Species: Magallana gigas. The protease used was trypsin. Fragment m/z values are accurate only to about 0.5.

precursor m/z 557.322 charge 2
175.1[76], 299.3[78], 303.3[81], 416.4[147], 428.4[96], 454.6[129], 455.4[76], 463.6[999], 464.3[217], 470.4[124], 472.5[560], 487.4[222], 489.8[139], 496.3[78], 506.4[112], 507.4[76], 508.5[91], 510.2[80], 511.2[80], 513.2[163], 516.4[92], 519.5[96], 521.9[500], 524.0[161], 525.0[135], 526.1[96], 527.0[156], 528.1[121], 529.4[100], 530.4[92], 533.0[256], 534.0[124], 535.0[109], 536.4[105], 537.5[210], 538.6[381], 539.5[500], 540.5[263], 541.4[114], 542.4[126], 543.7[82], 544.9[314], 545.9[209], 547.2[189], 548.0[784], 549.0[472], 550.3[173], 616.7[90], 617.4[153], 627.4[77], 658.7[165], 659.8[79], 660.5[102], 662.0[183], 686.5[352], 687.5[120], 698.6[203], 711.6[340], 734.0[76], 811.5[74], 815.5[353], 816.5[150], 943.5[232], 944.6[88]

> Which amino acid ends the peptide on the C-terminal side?
R, arginine.

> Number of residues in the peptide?
Number of residues: 10.

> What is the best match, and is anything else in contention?
AVQEQAALKR
Posterior probability: 99%

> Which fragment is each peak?
175.1 -> y1, 303.3 -> y2, 416.4 -> y3, 487.4 -> y4, 686.5 -> y6, 815.5 -> y7, 943.5 -> y8, 472.5 -> y8²⁺, 521.9 -> y9²⁺, 299.3 -> b3, 428.4 -> b4, 627.4 -> b6, 811.5 -> b8, 470.4 -> b9²⁺ or y4-NH3, 548.0 -> prec-H2O²⁺, 687.5 -> y6 M+1, 816.5 -> y7 M+1, 944.6 -> y8 M+1